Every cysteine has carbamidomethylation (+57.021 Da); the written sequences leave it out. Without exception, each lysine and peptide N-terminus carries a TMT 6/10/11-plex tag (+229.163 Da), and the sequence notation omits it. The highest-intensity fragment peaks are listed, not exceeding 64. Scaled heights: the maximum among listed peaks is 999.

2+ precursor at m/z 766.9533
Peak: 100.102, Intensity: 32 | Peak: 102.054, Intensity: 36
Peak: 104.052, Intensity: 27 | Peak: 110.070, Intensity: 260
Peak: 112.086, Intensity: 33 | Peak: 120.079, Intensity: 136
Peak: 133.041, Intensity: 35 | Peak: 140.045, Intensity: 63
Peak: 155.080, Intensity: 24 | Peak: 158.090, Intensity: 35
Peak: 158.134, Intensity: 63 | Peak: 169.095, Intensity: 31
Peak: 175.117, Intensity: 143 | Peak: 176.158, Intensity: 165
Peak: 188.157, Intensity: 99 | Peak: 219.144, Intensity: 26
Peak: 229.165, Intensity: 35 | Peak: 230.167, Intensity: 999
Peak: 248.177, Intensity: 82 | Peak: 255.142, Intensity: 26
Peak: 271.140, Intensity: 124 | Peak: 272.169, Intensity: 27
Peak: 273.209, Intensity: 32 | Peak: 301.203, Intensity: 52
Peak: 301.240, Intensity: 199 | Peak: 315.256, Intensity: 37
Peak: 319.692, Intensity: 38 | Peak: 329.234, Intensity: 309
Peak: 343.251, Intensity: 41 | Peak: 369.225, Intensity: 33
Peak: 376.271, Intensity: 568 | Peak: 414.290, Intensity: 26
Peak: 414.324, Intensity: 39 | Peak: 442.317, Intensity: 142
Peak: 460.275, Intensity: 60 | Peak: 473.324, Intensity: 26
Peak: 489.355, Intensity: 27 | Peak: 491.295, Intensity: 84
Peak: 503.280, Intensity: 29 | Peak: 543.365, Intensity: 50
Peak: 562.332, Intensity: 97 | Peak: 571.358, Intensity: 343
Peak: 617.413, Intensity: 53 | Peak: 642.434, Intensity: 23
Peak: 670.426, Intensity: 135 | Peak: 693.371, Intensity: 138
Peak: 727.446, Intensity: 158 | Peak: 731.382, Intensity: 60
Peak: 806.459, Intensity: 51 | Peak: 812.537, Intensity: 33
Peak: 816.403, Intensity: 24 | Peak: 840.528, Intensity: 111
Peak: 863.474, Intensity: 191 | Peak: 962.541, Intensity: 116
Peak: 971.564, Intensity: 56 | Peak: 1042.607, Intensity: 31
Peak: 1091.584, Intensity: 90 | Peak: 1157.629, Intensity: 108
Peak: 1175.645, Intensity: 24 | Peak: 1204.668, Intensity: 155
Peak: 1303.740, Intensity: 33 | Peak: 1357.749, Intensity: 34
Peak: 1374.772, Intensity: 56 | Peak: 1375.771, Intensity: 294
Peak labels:
ion	m/z
y1	376.27
y2	491.30
y3	562.33
y4	693.37
y5	806.46
y6	863.47
y7	962.54
y8	1091.58
y9	1204.67
b1	329.23
b2	442.32
b3	571.36
b4	670.43
b5	727.45
b6	840.53
b7	971.56
b8	1042.61
b9	1157.63
a1	301.24
a2	414.32
a3	543.37
a4	642.43
a6	812.54
Imm-E	102.05
Imm-M	104.05
cleaved tag	230.17
Proposed peptide: VLEVGIMADK
Estimated probability: 99%
Formula: C63[13C]8H123N13[15N]2O19S
Theoretical neutral mass: 1531.9049 Da
Explained intensity: 64%
Taxon: Nematostella vectensis
Precursor neutral mass: 1531.892 Da
Order not shown by the fragments: none

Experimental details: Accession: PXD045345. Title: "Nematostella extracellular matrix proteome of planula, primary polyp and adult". The sample is from Nematostella vectensis. The sample: material: decellularized mesoglea (extracellular matrix). Protease used: trypsin. Note that the instrument was Q Exactive.